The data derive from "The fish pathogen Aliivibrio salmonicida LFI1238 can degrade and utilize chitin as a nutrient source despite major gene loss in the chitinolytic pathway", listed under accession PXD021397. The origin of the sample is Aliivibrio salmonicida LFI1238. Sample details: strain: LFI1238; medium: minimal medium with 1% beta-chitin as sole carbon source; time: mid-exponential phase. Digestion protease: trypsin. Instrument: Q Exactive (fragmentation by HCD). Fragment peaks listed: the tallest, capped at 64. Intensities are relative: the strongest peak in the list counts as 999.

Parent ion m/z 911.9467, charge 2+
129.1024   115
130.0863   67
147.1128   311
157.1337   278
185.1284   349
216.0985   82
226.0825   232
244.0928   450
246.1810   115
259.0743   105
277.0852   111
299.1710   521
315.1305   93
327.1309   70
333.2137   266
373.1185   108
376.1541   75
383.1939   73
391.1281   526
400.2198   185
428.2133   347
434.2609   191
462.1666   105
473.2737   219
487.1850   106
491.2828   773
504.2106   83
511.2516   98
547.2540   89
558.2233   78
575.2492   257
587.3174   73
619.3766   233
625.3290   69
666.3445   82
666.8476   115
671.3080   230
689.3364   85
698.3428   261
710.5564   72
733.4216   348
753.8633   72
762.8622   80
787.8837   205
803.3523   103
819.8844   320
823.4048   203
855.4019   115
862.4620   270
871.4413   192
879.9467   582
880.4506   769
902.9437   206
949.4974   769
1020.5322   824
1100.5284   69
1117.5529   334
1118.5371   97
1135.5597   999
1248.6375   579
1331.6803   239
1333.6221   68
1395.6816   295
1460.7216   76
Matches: {"LANEM[Oxidation]LDASENKGTSVK": 0.99}
Chemical formula: C74H127N21O30S | Monoisotopic mass: 1821.8778 Da | Precursor mass error: +0.6 ppm | Intensity explained: 95% | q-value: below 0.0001
Fragment assignments:
129.1024   115 (y1-H2O)
130.0863   67 (y1-NH3)
147.1128   311 (y1)
157.1337   278 (a2)
185.1284   349 (b2)
216.0985   82 (internal NE-CO)
226.0825   232 (internal NE-H2O)
244.0928   450 (internal NE)
246.1810   115 (y2)
259.0743   105 (internal EM[Oxidation]-H2O)
277.0852   111 (internal EM[Oxidation])
299.1710   521 (b3)
315.1305   93 (internal ANE)
327.1309   70 (unknown)
333.2137   266 (y3)
373.1185   108 (internal NEM[Oxidation]-H2O)
376.1541   75 (internal M[Oxidation]LD)
383.1939   73 (unknown)
391.1281   526 (internal NEM[Oxidation])
400.2198   185 (a4)
428.2133   347 (b4)
434.2609   191 (y4)
462.1666   105 (internal ANEM[Oxidation])
473.2737   219 (y5-H2O)
487.1850   106 (unknown)
491.2828   773 (y5)
504.2106   83 (internal NEM[Oxidation]L)
511.2516   98 (b5-CH4SO)
547.2540   89 (a5)
558.2233   78 (b5-NH3)
575.2492   257 (b5)
587.3174   73 (unknown)
619.3766   233 (y6)
625.3290   69 (unknown)
666.3445   82 (y13-CH4SO^2+)
666.8476   115 (y13-CH4SO^2+ iso1)
671.3080   230 (b6-NH3)
689.3364   85 (y13-H2O^2+)
698.3428   261 (y13^2+)
710.5564   72 (unknown)
733.4216   348 (y7)
753.8633   72 (y14-H2O^2+)
762.8622   80 (y14^2+)
787.8837   205 (y15-CH4SO^2+)
803.3523   103 (b7)
819.8844   320 (y15^2+)
823.4048   203 (y16-CH4SO^2+)
855.4019   115 (y16^2+)
862.4620   270 (y8)
871.4413   192 (unknown)
879.9467   582 (precursor-CH4SO^2+)
880.4506   769 (precursor-CH4SO^2+ iso1)
902.9437   206 (precursor-H2O^2+)
949.4974   769 (y9)
1020.5322   824 (y10)
1100.5284   69 (unknown)
1117.5529   334 (y11-H2O)
1118.5371   97 (y11-NH3)
1135.5597   999 (y11)
1248.6375   579 (y12)
1331.6803   239 (y13-CH4SO)
1333.6221   68 (unknown)
1395.6816   295 (y13)
1460.7216   76 (y14-CH4SO)